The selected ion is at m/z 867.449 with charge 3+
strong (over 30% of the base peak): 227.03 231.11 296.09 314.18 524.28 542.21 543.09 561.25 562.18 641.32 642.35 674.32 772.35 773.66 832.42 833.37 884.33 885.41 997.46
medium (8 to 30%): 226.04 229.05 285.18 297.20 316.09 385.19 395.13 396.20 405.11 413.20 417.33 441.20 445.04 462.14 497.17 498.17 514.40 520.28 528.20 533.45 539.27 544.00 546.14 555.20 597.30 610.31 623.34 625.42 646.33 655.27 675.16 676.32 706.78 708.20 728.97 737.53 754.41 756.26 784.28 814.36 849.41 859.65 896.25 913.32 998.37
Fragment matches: y2 +VL 231.11 | y5 +SVE 546.14 | y7 +PE 772.35 | b3 +FEQ 405.11 | b4 +G 462.14 | b5 +V 561.25 | b6 +I 674.32 | b8 +GT 832.42 | b14^2 737.53 | y4-H2O 441.20 | b8-H2O 814.36 | b16-H2O^2 849.41 | a6 646.33 | b6+i 675.16 | b8+i 833.37
Assignment: FEQGVIGTPQLTDSIEIPESVEVL
ID confidence: high, 90%
Chemical formula: C116H186N26O41
Explained intensity: 26%
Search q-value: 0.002
Observed mass: 2599.325 Da
Termini: one end was not made by the enzyme
Order taken from the database: F1-Q3, G7-T8, P9-S14, I15-I17, P18-E19, S20-E22, V23-L24

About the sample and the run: Sample organism: Arabidopsis thaliana. The proteins were cleaved with trypsin. Spectra were recorded on Orbitrap Fusion using HCD fragmentation. Expect fragment mass errors of up to 0.5 m/z.